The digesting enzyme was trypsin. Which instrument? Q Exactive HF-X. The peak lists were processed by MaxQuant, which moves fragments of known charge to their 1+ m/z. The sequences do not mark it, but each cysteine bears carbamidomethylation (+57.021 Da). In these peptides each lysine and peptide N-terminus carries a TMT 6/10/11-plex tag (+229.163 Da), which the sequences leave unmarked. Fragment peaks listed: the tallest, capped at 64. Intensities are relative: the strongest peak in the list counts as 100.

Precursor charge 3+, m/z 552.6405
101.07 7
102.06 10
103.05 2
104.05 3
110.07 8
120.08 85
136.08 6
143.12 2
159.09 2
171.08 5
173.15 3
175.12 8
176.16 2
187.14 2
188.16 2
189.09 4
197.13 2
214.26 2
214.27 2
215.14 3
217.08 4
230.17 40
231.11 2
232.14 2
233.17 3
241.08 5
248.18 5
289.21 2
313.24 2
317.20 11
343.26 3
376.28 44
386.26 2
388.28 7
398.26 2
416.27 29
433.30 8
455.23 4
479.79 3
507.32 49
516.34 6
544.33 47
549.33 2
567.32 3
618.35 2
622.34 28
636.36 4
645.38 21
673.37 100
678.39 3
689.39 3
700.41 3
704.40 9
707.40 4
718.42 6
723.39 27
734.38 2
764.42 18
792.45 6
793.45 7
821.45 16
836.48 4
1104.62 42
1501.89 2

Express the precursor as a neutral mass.
In daltons, 1654.900, from (m/z − 1.00728) × 3.

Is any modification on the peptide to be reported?
No, nothing to report.

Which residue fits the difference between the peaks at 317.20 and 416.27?
Gap 99.07: valine (V), residue mass 99.07.

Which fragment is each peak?
101.07 → Q immonium
102.06 → E immonium
104.05 → M immonium
120.08 → F immonium
187.14 → internal LT-CO
189.09 → internal TD-CO
197.13 → internal LT-H2O
215.14 → internal LT
217.08 → internal TD
230.17 → cleaved tag
289.21 → a1
317.20 → b1
376.28 → y1
388.28 → a2
398.26 → b2-H2O
416.27 → b2
507.32 → y2
516.34 → a3
544.33 → b3
622.34 → y3
645.38 → a4
673.37 → b4
723.39 → y4
836.48 → y5

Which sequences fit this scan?
SVQEFLTDMK
Match confidence: 99%

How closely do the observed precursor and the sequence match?
Against the calculated m/z of 552.6408, the error is -0.6 ppm.

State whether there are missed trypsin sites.
None.